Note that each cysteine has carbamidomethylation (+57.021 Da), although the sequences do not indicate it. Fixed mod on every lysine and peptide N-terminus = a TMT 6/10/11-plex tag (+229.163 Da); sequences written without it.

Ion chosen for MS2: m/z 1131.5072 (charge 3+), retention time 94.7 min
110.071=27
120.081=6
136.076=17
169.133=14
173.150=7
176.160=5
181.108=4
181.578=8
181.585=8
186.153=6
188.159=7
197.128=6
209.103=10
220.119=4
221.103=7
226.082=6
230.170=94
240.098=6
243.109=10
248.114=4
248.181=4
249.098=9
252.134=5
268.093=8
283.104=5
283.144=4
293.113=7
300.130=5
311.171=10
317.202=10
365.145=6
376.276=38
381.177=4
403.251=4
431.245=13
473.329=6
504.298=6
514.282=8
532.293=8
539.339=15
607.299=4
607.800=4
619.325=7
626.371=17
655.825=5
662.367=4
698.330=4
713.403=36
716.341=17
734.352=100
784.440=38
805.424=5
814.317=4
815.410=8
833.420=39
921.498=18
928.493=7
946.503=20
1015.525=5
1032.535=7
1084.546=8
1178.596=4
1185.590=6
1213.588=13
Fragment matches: 376.276 y1 +K, 539.339 y2 +Y, 626.371 y3 +S, 713.403 y4 +S, 784.440 y5 +A, 921.498 y6 +H, 1178.596 y8 +EQ, 317.202 b1 +S, 431.245 b2 +N, 532.293 b3 +T, 619.325 b4 +S, 734.352 b5 +D, 833.420 b6 +V, 946.503 b7 +L, 1032.535 y7-NH3, 514.282 b3-H2O, 716.341 b5-H2O, 815.410 b6-H2O, 928.493 b7-H2O, 1015.525 b8-H3PO4, 403.251 a2, 504.298 a3, 805.424 a6, 169.133 int. PV-CO, 181.108 int. HA-CO, 197.128 int. PV, 209.103 int. HA, 243.109 int. NQ, 293.113 int. YE, 300.130 int. NQG, 311.171 int. PVN, 110.071 imm H, 120.081 imm F, 136.076 imm Y, 230.170 intact tag
Proposed peptide: SNTSDVLS[+79.9663]S[+79.9663]EPVNQGFYEQHASSYK 50%; SNTSDVLS[+79.9663]SEPVNQGFY[+79.9663]EQHASSYK 25%; SNTSDVLSS[+79.9663]EPVNQGFY[+79.9663]EQHASSYK 20%
Too few site-determining ions to place the modification firmly.
Precursor neutral mass: 3391.500 Da

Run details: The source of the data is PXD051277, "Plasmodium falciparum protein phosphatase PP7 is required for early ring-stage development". Source organism: Plasmodium falciparum 3D7. Recorded for this sample: strain: 3D7 DiCre PP7-HA:loxP; material: schizonts (saponin-lysed parasite pellet); medium: RPMI 1640 with Albumax II in human erythrocytes; extract: SMOAC phosphopeptide enrichment, basic reversed-phase fractionation; tmt channels: vehicle (DMSO) vs rapamycin-induced PP7 disruption, 5 each; fraction: fraction 4. The protease here was trypsin. Mass spectrometer Orbitrap Eclipse, fragmentation HCD.